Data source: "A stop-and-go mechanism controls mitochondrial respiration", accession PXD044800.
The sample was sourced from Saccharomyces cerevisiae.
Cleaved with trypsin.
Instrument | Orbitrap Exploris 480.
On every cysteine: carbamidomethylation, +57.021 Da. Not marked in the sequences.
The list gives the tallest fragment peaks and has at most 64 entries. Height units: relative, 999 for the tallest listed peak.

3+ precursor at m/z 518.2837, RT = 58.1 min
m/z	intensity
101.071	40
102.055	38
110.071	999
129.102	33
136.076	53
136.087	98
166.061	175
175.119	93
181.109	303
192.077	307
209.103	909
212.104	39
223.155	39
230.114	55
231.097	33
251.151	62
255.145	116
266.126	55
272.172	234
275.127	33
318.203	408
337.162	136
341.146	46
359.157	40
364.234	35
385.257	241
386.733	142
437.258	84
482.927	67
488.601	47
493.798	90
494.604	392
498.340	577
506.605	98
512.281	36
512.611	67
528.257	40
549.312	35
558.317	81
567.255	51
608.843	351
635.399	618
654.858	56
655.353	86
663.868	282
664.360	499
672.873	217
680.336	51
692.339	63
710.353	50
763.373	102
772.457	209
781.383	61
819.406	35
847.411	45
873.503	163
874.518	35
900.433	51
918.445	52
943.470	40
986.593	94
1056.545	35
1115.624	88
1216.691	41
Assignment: AHQTELTHHLLPR (secure)
Mods: none | Species: Saccharomyces cerevisiae | Residues whose order the peaks leave open: none
Peak identities: immonium Q (101.071); immonium E (102.055); immonium H (110.071); y1 (175.119); a2 (181.109); b2 (209.103); internal QT-18 (212.104); internal HL-28 (223.155); internal QT (230.114); internal TE (231.097); internal HL (251.151); y2-17 (255.145); internal HQ (266.126); y2 (272.172); b5-18^2 (275.127); y5^2 (318.203); b3 (337.162); internal QTE-18 (341.146); internal QTE (359.157); internal HLL (364.234); y3 (385.257); y6^2 (386.733); y7^2 (437.258); y8^2 (493.798); y12^3 (494.604); y4 (498.340); precursor-18^3 (512.281); precursor-17^3 (512.611); b9^2 (528.257); y9-18^2 (549.312); y9^2 (558.317); b5 (567.255); y10^2 (608.843); y5 (635.399); y11-18^2 (663.868); y11-17^2 (664.360); y11^2 (672.873); b6 (680.336); b7-18 (763.373); y6 (772.457); b7 (781.383); y7 (873.503); b8-18 (900.433); b8 (918.445); y8 (986.593); y9 (1115.624); y10 (1216.691)